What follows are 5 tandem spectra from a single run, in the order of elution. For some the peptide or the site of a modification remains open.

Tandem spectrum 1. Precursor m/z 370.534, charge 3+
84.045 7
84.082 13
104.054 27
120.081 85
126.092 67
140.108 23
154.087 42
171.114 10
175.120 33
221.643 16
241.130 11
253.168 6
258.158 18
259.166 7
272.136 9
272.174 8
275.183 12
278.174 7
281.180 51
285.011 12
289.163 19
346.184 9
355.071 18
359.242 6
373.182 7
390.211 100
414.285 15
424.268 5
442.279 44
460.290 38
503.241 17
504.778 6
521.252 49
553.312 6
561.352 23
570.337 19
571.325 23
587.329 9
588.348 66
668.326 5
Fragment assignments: y1 +R = 175.120, y2 +N = 289.163, y3 +T = 390.211, y4 +M = 521.252, y5 +F = 668.326, y7 2+ +RK(prop) = 504.778, b2 +TR = 258.158, b3 +K(prop) = 442.279, b3 2+ = 221.643, y2-NH3 = 272.136, y3-NH3 = 373.182, y4-H2O = 503.241, b2-NH3 = 241.130, b3-H2O = 424.268, a3 = 414.285, imm(M) = 104.054, imm(F) = 120.081
Best hit: TRK(prop)FMTNR
Match confidence: fairly high, 90%
Calculated monoisotopic mass: 1108.5811 Da
Matched intensity: 49%
Bonds covered: 7 of 7
Measured neutral mass: 1108.580 Da

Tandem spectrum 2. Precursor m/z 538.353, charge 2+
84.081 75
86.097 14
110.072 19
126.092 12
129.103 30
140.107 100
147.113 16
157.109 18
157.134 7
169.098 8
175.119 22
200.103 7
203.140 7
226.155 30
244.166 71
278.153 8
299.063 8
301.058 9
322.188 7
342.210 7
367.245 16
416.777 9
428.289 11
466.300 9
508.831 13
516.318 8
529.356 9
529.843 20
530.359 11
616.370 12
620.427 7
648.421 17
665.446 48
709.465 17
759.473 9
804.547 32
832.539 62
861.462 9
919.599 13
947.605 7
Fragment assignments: y1 +K = 147.113, y2 +P = 244.166, y3 +K(prop) = 428.289, y5 +PK(prop) = 709.465, y7 +PL = 919.599, b3 +RPL = 367.245, b5 +PK(prop) = 648.421, b6 +K(prop) = 832.539, b6 2+ = 416.777, y1-H2O = 129.103, y2-H2O = 226.155, a5 = 620.427, a6 = 804.547, precursor-H2O 2+ = 529.356, precursor-NH3 2+ = 529.843, int(PK(prop)K(prop)) = 466.300, imm(K-NH3) = 84.081, imm(L/I) = 86.097
Best hit: RPLPK(prop)K(prop)PK
Match confidence: fairly high, 90%
Calculated monoisotopic mass: 1074.6914 Da
Matched intensity: 56%
Bonds covered: 5 of 7
Measured neutral mass: 1074.691 Da

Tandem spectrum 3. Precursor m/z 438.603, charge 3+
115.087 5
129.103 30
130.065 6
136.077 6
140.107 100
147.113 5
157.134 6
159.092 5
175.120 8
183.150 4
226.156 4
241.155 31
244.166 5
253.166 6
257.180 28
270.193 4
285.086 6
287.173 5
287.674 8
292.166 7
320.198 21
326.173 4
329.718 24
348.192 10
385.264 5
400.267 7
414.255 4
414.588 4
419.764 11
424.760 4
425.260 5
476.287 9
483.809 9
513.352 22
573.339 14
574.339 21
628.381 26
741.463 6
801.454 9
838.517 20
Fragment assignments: y1 +K = 147.113, y2 +P = 244.166, y3 +R = 400.267, y4 +L = 513.352, y4 2+ = 257.180, y5 +D = 628.381, y6 +L = 741.463, y7 +P = 838.517, y7 2+ = 419.764, y8 2+ +K = 483.809, b2 +K(prop)Y = 348.192, b3 +K = 476.287, b4 +P = 573.339, b4 2+ = 287.173, b6 +LD = 801.454, y1-H2O = 129.103, y2-H2O = 226.156, a1 = 157.134, a2 = 320.198, int(LR) = 270.193, int(YK) = 292.166, int(PLD) = 326.173, imm(Y) = 136.077
Best hit: K(prop)YKPLDLRPK
Match confidence: medium, 70%
Other contenders: (prop)-KYKPLDLRPK [very low, 10%]; KYK(prop)PLDLRPK [very low, 5%]
Measured neutral mass: 1312.787 Da

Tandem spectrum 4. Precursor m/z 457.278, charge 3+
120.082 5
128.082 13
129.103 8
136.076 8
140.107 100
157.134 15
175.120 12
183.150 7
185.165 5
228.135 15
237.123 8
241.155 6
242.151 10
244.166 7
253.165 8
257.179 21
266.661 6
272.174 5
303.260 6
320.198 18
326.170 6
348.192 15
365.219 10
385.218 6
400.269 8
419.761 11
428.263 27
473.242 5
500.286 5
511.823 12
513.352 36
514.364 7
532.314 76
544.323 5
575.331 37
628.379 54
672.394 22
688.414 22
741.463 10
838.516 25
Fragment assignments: y2 +PK = 244.166, y3 +R = 400.269, y4 +L = 513.352, y4 2+ = 257.179, y5 +D = 628.379, y6 +L = 741.463, y7 +P = 838.516, y7 2+ = 419.761, y8 2+ +K(prop) = 511.823, b2 +K(prop)Y = 348.192, b3 +K(prop) = 532.314, b3 2+ = 266.661, y1-H2O = 129.103, a1 = 157.134, a2 = 320.198, int(PLD) = 326.170, int(DLR) = 385.218, imm(Y) = 136.076
Best hit: K(prop)YK(prop)PLDLRPK
Match confidence: fairly high, 85%
Other contenders: (prop)-KYK(prop)PLDLRPK [very low, 5%]
Calculated monoisotopic mass: 1368.8129 Da
Matched intensity: 50%
Bonds covered: 7 of 9
Measured neutral mass: 1368.812 Da

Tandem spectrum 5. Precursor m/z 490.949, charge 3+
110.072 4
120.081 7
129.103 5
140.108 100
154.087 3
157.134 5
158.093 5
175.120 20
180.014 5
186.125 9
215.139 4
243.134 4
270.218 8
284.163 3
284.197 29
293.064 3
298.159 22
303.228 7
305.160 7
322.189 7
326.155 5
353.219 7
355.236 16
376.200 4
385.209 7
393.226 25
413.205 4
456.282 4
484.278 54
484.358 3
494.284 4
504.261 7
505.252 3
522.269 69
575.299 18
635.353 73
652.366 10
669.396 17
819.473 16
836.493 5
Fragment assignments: y1 +R = 175.120, y2 +F = 322.189, y3 +A = 393.226, y4 +E = 522.269, y5 +I = 635.353, y6 +K(prop) = 819.473, y8 2+ +PA = 494.284, b2 +VK(prop) = 284.197, b3 +A = 355.236, b4 +E = 484.278, b6 +PA = 652.366, b7 +K(prop) = 836.493, y1-NH3 = 158.093, y2-NH3 = 305.160, y3-NH3 = 376.200, y4-H2O = 504.261, a4 = 456.282, int(IE-CO) = 215.139, int(IE) = 243.134, int(PAK(prop)) = 353.219, int(K(prop)AE) = 385.209, imm(F) = 120.081
Best hit: VK(prop)AEPAK(prop)IEAFR
Match confidence: fairly high, 85%
Calculated monoisotopic mass: 1469.8242 Da
Matched intensity: 63%
Bonds covered: 9 of 11
Measured neutral mass: 1469.825 Da

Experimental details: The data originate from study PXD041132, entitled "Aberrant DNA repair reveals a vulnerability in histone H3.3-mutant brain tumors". Source organism: Homo sapiens. Experimental condition: strain: U2OS; material: cells (histone gel bands from total extract). For digestion, trypsin was used. Precursors were fragmented using HCD; instrument: Q Exactive HF.